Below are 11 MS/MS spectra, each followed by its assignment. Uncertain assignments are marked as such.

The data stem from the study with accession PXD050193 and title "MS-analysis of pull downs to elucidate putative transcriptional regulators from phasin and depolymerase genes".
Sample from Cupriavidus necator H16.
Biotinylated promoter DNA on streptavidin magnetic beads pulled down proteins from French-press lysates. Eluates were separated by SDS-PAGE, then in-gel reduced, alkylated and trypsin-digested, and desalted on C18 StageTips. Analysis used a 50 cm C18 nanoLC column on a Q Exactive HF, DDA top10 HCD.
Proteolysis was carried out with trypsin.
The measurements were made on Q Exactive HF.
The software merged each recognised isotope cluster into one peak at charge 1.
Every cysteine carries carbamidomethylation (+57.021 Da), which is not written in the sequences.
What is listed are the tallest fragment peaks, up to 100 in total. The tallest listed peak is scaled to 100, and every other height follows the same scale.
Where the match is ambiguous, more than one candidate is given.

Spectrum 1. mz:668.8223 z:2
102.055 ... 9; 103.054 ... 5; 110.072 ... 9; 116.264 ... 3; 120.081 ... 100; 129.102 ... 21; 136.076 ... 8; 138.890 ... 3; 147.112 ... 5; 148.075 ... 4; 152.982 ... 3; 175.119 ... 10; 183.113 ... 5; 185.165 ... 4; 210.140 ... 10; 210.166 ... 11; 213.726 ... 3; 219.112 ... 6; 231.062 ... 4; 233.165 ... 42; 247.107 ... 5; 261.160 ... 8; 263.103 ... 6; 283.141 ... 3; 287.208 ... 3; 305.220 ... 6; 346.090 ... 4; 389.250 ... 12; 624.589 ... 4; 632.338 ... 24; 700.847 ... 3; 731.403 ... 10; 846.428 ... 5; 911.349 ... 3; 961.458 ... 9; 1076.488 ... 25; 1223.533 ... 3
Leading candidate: LFDDDVGADTIR (confident)
PTMs: none
Precursor error: -0.5 ppm
Bonds covered: 8 of 11
Taxon: Cupriavidus necator
Order taken from the database: G7-D9, T10-I11
Annotation:
  120.081 imm. F
  233.165 a2
  1076.488 y10
  632.338 y6
  389.250 y3
  731.403 y7
  175.119 y1
  961.458 y9
  261.160 b2
  263.103 internal-FD
  846.428 y8
  346.090 internal-DDD
  231.062 internal-DD
  1223.533 y11

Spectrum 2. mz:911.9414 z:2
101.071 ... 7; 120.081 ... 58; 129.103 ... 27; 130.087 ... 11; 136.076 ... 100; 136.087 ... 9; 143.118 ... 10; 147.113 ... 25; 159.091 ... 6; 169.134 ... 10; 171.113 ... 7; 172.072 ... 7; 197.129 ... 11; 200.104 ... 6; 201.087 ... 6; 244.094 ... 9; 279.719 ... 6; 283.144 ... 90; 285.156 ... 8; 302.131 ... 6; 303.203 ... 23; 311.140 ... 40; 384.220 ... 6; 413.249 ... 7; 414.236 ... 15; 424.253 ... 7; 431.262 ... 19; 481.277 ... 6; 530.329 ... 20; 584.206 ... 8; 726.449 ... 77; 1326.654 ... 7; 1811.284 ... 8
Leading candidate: YFADGNNEWPVVQGVK (probable)
PTMs: none
Precursor error: -0.2 ppm
Bonds covered: 6 of 15
Taxon: Cupriavidus necator
Order taken from the database: Y1-F2, A3-W9, P10-V11, G14-V15
Annotation:
  136.076 imm. Y
  283.144 a2
  726.449 y7
  120.081 imm. F
  311.140 b2
  129.103 y1-H2O
  147.113 y1
  303.203 y3
  530.329 y5
  431.262 y4
  414.236 y4-NH3
  197.129 internal-PV
  130.087 y1-NH3
  169.134 internal-PV-CO
  244.094 internal-NE
  285.156 internal-VQG
  424.253 internal-PVVQ
  413.249 y4-H2O
  101.071 imm. Q
  172.072 internal-GN
  159.091 imm. W
  481.277 internal-PVVQG

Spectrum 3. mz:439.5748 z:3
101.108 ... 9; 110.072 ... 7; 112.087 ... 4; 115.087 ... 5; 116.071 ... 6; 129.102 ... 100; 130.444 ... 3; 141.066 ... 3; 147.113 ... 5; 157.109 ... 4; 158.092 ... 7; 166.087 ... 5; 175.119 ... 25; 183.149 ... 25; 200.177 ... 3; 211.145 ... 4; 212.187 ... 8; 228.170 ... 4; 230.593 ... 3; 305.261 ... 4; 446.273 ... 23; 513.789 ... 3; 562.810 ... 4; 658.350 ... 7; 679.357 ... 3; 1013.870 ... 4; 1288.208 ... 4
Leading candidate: KVM(ox)GARPDGTLR (probable)
PTMs: oxidation on M3
Precursor error: -0.4 ppm
Bonds covered: 4 of 11
Taxon: Cupriavidus necator
Order taken from the database: K1-V2, M3-R6, P7-D8, G9-L11
Annotation:
  175.119 y1
  446.273 y4
  101.108 a1
  158.092 y1-NH3
  658.350 y6
  112.087 imm. R-NH3
  157.109 y1-H2O
  211.145 b2-NH3
  228.170 b2
  200.177 a2

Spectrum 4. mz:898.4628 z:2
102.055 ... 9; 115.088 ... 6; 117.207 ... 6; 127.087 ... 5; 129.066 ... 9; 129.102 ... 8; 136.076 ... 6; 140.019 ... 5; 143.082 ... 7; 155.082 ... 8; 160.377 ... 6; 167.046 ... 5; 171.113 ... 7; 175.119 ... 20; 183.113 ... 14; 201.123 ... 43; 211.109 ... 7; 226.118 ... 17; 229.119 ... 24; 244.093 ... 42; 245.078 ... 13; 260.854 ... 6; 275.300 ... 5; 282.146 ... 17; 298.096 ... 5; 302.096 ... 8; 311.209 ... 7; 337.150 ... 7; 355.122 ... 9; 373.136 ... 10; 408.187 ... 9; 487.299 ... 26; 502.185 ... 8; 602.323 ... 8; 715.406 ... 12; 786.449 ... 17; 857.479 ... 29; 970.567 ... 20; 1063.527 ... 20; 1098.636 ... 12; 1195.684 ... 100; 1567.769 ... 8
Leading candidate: EVAGDEPGALAALDQALR (confident)
PTMs: none
Precursor error: -0.1 ppm
Bonds covered: 10 of 17
Taxon: Cupriavidus necator
Order taken from the database: E1-V2, A3-E6, G8-A9, Q15-L17
Annotation:
  1195.684 y12
  201.123 a2
  244.093 internal-DQ
  857.479 y8
  487.299 y4
  229.119 b2
  175.119 y1
  970.567 y9
  282.146 b3-H2O
  786.449 y7
  226.118 internal-PGA
  245.078 internal-DE
  715.406 y6
  1098.636 y11
  373.136 internal-AGDE
  102.055 a1
  129.066 internal-AG
  155.082 internal-PG
  602.323 y5
  302.096 internal-GDE
  143.082 internal-AA
  171.113 internal-VA
  211.109 b2-H2O
  115.088 internal-AA-CO
  127.087 internal-PG-CO

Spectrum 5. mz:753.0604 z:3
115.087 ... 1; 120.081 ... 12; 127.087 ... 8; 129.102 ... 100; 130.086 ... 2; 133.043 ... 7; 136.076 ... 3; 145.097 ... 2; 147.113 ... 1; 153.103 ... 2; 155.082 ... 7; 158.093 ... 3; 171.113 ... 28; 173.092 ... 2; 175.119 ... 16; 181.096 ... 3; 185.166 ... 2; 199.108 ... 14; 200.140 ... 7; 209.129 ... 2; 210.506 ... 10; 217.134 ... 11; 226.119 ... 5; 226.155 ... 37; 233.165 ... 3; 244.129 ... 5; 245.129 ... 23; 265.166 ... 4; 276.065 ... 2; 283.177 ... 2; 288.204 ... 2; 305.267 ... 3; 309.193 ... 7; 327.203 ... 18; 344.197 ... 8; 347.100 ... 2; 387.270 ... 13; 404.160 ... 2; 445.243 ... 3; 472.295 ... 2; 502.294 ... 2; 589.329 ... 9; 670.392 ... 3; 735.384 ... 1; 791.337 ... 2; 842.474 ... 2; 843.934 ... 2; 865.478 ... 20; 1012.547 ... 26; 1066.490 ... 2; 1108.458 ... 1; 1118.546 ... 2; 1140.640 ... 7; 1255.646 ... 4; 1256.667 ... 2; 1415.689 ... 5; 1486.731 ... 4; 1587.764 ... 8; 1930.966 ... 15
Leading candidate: TPKPFVTACDKFIYSDVLR (confident)
PTMs: only the fixed ones
Precursor error: -0.8 ppm
Bonds covered: 15 of 18
Taxon: Cupriavidus necator
Order taken from the database: T1-P2, P4-F5, I13-Y14
Annotation:
  226.155 internal-PK
  171.113 a2
  1012.547 y8
  245.129 internal-PF
  865.478 y7
  327.203 b3
  175.119 y1
  1930.966 y16
  199.108 b2
  387.270 y3
  120.081 imm. F
  217.134 internal-PF-CO
  589.329 y5
  344.197 internal-PFV
  1587.764 y13
  155.082 internal-TA-H2O
  309.193 b3-H2O
  1140.640 y9
  133.043 imm. C(cam)
  1415.689 y11
  244.129 internal-DK
  1486.731 y12
  1255.646 y10
  445.243 internal-PFVT
  158.093 y1-NH3
  670.392 b6
  136.076 imm. Y
  181.096 b2-H2O
  472.295 internal-KPFV
  842.474 b8
  288.204 y2
  404.160 internal-CDK
  347.100 internal-ACD
  173.092 internal-TA
  502.294 y4
  276.065 internal-CD
  843.934 y14 2+
  145.097 internal-TA-CO

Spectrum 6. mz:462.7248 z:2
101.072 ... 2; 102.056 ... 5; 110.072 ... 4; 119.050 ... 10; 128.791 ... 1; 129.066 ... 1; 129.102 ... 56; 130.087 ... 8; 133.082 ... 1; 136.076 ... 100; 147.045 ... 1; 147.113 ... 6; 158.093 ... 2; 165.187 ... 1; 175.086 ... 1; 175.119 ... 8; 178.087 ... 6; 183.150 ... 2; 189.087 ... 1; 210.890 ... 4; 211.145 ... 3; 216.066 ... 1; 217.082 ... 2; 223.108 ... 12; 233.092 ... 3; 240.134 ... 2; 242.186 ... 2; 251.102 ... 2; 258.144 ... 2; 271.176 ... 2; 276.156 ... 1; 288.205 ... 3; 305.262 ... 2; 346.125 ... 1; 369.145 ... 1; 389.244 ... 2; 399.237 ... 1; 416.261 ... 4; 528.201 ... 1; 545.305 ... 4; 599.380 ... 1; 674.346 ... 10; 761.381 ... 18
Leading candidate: YSEEQIR (confident)
PTMs: none
Precursor error: +0.2 ppm
Bonds covered: 6 of 6
Order taken from the database: none
Annotation:
  136.076 imm. Y
  761.381 y6
  223.108 a2
  674.346 y5
  175.119 y1
  102.056 imm. E
  416.261 y3
  545.305 y4
  288.205 y2
  233.092 b2-H2O
  158.093 y1-NH3
  251.102 b2
  271.176 y2-NH3
  101.072 imm. Q
  217.082 internal-SE
  399.237 y3-NH3
  346.125 internal-SEE
  189.087 internal-SE-CO

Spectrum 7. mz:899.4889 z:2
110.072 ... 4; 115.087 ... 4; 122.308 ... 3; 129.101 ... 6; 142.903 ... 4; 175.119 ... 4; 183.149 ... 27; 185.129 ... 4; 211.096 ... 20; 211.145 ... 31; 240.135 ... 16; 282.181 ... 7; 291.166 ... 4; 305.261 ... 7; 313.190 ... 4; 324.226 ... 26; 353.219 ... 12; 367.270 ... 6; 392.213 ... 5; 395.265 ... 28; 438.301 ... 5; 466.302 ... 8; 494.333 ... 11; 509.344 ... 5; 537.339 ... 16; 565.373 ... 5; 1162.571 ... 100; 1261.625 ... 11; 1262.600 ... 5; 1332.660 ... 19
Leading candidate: AAPLIAVPTTSGTGSEVAR (probable)
PTMs: none
Precursor error: +0.0 ppm
Bonds covered: 6 of 18
Order taken from the database: A1-P3, P8-A18
Annotation:
  1162.571 y12
  211.145 internal-PL
  395.265 internal-APLI
  183.149 internal-PL-CO
  324.226 internal-PLI
  240.135 b3
  537.339 b6
  353.219 b4
  494.333 internal-PLIAV
  1261.625 y13
  466.302 b5
  282.181 internal-APL
  509.344 a6
  185.129 internal-IA
  115.087 a2
  175.119 y1

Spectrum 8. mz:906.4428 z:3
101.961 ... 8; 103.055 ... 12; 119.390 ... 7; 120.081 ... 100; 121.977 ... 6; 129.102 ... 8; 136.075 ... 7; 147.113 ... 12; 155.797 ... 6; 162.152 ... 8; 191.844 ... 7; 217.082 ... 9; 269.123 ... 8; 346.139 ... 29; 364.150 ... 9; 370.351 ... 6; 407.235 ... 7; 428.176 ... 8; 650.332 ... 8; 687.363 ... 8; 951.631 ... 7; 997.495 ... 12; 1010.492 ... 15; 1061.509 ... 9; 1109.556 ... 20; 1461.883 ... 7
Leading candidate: APGNPTTSNLGVFDTLAFYTQDM(ox)IK (possible)
Annotation:
  120.081 imm. F
  346.139 internal-FDT-H2O
  1109.556 b12
  1010.492 b11
  997.495 y8-CH4SO
  147.113 y1
  217.082 internal-DT
  1061.509 y8
  364.150 internal-FDT
  129.102 y1-H2O
  269.123 internal-PGN
  136.075 imm. Y
  407.235 y3

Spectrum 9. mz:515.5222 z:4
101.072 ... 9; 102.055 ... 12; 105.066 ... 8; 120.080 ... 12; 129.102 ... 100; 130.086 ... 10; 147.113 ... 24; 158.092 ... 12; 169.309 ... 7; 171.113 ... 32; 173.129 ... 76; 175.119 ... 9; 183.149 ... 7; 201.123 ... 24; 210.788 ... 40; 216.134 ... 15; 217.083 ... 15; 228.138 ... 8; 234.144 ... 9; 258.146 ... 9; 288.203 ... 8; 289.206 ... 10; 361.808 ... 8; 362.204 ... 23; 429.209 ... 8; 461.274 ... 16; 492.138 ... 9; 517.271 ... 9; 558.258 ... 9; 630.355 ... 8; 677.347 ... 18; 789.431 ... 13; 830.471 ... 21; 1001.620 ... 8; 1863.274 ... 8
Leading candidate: GGDKAEIDAKVNALSEVSQK (probable)
PTMs: none
Precursor error: +0.2 ppm
Bonds covered: 6 of 19
Taxon: Cupriavidus necator
Order taken from the database: G1-A5, I7-L14, S15-E16, S18-Q19
Annotation:
  129.102 y1-H2O
  147.113 y1
  362.204 y3
  677.347 y6
  461.274 y4
  102.055 imm. E
  130.086 y1-NH3
  258.146 y2-NH3
  101.072 imm. Q
  558.258 b6
  429.209 b5

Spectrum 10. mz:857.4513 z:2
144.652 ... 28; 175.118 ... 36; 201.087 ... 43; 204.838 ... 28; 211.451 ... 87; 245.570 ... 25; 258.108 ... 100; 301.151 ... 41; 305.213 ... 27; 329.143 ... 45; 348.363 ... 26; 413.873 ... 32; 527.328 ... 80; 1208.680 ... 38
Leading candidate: AEGAIDAGNM(ox)LKPALAR (probable)
PTMs: oxidation on M10
Precursor error: +0.1 ppm
Bonds covered: 5 of 16
Taxon: Cupriavidus necator
Order taken from the database: A1-E2, I5-K12, P13-A16
Annotation:
  258.108 b3
  527.328 y5
  329.143 b4
  201.087 b2
  301.151 a4
  175.118 y1

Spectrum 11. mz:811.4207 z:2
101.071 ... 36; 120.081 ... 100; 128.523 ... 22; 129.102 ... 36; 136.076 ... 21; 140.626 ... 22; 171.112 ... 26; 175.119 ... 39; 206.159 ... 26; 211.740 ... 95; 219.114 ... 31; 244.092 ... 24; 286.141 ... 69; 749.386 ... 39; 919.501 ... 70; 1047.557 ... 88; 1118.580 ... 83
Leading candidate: LGDAFAQGLFAGLGER (probable)
PTMs: none
Precursor error: +0.5 ppm
Bonds covered: 7 of 15
Taxon: Cupriavidus necator
Order taken from the database: L1-G2, A4-F5, G8-L9, F10-E15
Annotation:
  120.081 imm. F
  1047.557 y10
  1118.580 y11
  919.501 y9
  286.141 b3
  749.386 y7
  175.119 y1
  101.071 imm. Q
  219.114 internal-AF
  171.112 b2
  244.092 internal-GDA